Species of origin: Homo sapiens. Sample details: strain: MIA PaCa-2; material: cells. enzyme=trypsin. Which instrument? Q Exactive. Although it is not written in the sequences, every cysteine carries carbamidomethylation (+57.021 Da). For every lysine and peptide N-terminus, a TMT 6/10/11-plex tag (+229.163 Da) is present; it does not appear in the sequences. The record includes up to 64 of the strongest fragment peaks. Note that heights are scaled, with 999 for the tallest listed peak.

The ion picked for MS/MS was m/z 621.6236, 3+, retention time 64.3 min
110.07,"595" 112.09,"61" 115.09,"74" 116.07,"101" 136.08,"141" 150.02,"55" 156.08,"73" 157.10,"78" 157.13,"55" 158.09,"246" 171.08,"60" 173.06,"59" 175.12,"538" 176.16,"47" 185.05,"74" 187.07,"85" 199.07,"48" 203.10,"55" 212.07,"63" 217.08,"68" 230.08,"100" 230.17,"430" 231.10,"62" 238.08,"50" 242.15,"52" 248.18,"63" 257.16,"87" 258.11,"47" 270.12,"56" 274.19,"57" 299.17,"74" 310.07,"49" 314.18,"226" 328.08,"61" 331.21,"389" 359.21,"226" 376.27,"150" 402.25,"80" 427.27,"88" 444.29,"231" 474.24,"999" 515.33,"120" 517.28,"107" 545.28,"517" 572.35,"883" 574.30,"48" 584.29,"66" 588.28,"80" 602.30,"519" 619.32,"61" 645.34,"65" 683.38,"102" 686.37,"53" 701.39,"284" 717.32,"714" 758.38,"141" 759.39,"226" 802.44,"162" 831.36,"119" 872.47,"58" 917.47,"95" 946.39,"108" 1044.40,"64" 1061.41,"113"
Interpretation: EDAGDNDDTEGAIGVR
Assignment confidence: 99%
Modifications: only the fixed ones
Chemical formula: C71[13C]4H120N21[15N]O33
Residues the ladder does not order: none
Annotated peaks:
ion	m/z
imm R-NH3	112.09
internal GV	157.10
y1-NH3	158.09
internal GD	173.06
y1	175.12
internal DA	187.07
internal DT-H2O	199.07
internal TE-CO	203.10
internal DT	217.08
internal DN	230.08
whole tag	230.17
internal TE	231.10
internal GAI	242.15
y2-NH3	257.16
internal EGA	258.11
y2	274.19
internal GAIG	299.17
y3-NH3	314.18
y3	331.21
b1	359.21
y4-NH3	427.27
y4	444.29
b2	474.24
y5	515.33
a3	517.28
b3	545.28
y6	572.35
a4	574.30
b4-H2O	584.29
b4	602.30
y7-H2O	683.38
y7	701.39
b5	717.32
y8	802.44
b6	831.36
y9	917.47
b7	946.39
b8-NH3	1044.40
b8	1061.41